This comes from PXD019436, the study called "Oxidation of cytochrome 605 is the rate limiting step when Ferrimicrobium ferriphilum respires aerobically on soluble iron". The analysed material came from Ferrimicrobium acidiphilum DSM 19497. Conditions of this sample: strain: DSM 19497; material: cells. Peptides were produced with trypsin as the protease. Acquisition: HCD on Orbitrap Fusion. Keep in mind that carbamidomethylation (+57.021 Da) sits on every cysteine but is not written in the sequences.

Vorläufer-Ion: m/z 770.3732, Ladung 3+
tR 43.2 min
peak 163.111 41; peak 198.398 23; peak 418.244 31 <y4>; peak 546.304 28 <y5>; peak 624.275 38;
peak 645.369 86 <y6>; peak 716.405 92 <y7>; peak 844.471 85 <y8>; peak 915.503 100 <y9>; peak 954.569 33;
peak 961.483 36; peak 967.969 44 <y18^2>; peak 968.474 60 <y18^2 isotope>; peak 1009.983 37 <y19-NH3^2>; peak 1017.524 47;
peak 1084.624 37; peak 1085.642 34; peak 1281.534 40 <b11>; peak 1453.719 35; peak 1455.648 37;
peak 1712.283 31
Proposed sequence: SWTPVTDYSDEIAQAVQTAAR
Probability correct: 0.90
Mods: none
Molecular formula: C100H153N27O36
Calculated monoisotopic mass: 2308.0972 Da
Mass error: +0.3 ppm
Cleavages seen: 8 of 20
From protein: Polyribonucleotide nucleotidyltransferase (pnp, A0A0D8FYI0)
Position in protein: 253-273
Taxon: Ferrimicrobium acidiphilum
Observed mass: 2308.098 Da
Cleavage: one end was not made by the enzyme
Order not shown by the fragments: S1-T3, P4-E11, T18-R21